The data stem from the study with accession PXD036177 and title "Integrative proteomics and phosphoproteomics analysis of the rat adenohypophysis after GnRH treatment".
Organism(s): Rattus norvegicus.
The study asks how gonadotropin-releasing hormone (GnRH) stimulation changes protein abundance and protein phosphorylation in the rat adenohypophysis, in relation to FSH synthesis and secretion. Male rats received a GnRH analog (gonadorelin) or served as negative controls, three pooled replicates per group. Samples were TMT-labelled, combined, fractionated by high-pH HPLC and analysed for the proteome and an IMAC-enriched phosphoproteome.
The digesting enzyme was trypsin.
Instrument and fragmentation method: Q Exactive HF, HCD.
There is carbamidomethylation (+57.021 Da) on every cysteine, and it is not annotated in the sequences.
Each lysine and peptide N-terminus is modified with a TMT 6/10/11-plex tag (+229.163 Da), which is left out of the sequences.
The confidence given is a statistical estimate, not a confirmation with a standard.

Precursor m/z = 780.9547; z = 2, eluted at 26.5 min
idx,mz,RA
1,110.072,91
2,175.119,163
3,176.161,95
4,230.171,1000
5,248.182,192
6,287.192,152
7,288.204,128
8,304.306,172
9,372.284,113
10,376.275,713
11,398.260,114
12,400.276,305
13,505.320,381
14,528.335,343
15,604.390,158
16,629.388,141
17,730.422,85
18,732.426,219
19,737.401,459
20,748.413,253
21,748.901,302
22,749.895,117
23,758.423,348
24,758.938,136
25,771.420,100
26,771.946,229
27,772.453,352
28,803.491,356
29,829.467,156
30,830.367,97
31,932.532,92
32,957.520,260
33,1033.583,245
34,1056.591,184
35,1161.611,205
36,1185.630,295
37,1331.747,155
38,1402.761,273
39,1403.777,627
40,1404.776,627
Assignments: 230.171 cleaved tag; 376.275 y1; 505.320 y2; 803.491 y5; 772.453 parent-NH3++; 758.423 b5; 528.335 b3; 400.276 b2; 1185.630 b9; 957.520 b7; 1033.583 y7; 771.946 parent-H2O++; 1161.611 y8; 1056.591 b8; 604.390 y3; 829.467 b6; 287.192 b1; 629.388 b4; 372.284 a2; 932.532 y6
Plausible peptides:
#1 GLQTEAQVEK	firm
Modifications: only the fixed ones | Chemical formula: C62[13C]8H119N15[15N]2O22 | Calculated monoisotopic mass: 1559.8925 Da | Mass error: +1.5 ppm | Matched intensity: 58% | Cleavages seen: 9 of 9 | Source protein: CTTNBP2 N-terminal like (Cttnbp2nl, A0ABK0LXY2) | Residues: 266-275 | Species: Rattus norvegicus